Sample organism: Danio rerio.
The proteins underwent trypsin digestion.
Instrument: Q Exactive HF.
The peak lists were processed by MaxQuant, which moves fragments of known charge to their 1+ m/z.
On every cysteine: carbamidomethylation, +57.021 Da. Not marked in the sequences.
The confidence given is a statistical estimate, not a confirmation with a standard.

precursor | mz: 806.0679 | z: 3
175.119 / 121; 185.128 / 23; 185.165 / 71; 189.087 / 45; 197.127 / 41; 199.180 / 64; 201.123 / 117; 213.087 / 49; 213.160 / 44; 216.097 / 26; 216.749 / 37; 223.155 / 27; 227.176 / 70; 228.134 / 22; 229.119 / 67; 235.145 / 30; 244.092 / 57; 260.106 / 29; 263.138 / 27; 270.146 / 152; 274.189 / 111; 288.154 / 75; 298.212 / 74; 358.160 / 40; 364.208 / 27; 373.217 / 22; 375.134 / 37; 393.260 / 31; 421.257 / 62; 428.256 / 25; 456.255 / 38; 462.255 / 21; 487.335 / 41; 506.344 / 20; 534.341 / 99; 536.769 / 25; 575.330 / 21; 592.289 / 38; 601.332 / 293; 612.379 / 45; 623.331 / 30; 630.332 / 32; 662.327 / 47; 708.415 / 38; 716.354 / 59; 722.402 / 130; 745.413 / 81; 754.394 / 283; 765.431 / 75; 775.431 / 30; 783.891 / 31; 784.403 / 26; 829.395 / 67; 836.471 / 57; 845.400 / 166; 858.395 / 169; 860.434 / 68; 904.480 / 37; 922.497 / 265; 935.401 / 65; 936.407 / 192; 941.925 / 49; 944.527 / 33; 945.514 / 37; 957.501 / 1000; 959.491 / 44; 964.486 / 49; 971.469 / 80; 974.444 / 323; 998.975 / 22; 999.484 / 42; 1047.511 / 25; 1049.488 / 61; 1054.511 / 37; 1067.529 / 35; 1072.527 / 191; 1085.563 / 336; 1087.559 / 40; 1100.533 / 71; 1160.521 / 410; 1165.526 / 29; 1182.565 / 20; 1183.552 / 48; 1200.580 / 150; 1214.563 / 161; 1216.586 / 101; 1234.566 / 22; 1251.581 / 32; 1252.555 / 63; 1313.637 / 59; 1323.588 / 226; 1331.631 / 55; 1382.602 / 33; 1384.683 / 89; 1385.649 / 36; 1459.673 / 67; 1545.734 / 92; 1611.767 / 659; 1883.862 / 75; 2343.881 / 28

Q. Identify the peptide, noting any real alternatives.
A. VLAHITGTEYMQDPDEEALRK [99%]

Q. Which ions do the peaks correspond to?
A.
* 185.165 = a2
* 213.160 = b2
* 364.208 = y6-H2O 2+
* 373.217 = y6 2+
* 375.134 = MQD internal
* 393.260 = a4
* 421.257 = b4
* 487.335 = y4
* 506.344 = a5
* 534.341 = b5
* 536.769 = y9 2+
* 592.289 = y10-NH3 2+
* 745.413 = y6
* 775.431 = b8-H2O
* 860.434 = y7
* 904.480 = b9-H2O
* 922.497 = b9
* 941.925 = y16 2+
* 957.501 = y8
* 1054.511 = y9-H2O
* 1072.527 = y9
* 1085.563 = b10
* 1182.565 = y10-H2O
* 1183.552 = y10-NH3
* 1200.580 = y10
* 1216.586 = b11
* 1313.637 = y11-H2O
* 1331.631 = y11
* 1459.673 = b13

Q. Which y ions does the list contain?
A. y4, y6, y7, y8, y9, y10, y11 and y16.

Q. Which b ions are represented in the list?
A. b2, b4, b5, b9, b10, b11 and b13.

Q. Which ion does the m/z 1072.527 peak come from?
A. Ion: y9. m/z: 1072.527. Corresponds to the last 9 residues (DPDEEALRK), charge 1+.

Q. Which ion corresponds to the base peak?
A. You are looking at y8 at m/z 957.501, which corresponds to the last 8 residues (PDEEALRK), charge 1+.